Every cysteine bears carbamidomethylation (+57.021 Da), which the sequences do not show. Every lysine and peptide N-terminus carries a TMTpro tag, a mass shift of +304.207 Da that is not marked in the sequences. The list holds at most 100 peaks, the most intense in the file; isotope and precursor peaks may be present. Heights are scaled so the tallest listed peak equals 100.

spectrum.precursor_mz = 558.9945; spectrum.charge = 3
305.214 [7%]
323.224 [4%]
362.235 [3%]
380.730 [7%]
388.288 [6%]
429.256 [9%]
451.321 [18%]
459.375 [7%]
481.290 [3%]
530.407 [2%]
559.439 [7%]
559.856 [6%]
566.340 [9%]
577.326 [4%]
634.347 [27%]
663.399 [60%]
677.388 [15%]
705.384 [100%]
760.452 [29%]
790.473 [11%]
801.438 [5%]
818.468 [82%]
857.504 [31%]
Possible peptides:
* GSQGAIPPPDK (0.99)
Modifications: only the fixed ones | Monoisotopic mass: 1673.9598 Da | Precursor error: +1.1 ppm | Matched intensity: 90% | Bonds covered: 8 of 10 | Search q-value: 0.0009 | Protein match: Gremlin-1 (GREM1, O60565) | Position in protein: 28-38 | Protein's organism: Homo sapiens | Precursor neutral mass: 1673.962 Da | Order not shown by the fragments: S2-Q3, P9-D10
Fragment assignments: 305.214 [intact tag]; 362.235 [b1]; 380.730 [y4 2+]; 429.256 [y5 2+]; 451.321 [y1]; 577.326 [b3]; 634.347 [b4]; 663.399 [y3]; 677.388 [a5]; 705.384 [b5]; 760.452 [y4]; 790.473 [a6]; 801.438 [b6-NH3]; 818.468 [b6]; 857.504 [y5]

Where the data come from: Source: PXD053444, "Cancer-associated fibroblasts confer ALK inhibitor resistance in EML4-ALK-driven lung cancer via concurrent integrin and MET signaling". Biological source: Homo sapiens. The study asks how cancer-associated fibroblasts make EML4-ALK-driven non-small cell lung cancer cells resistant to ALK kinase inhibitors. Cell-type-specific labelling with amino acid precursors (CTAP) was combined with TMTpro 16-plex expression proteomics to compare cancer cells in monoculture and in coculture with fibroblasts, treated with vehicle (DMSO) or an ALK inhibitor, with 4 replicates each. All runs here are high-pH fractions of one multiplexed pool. Digestion protease: trypsin. The instrument was Q Exactive.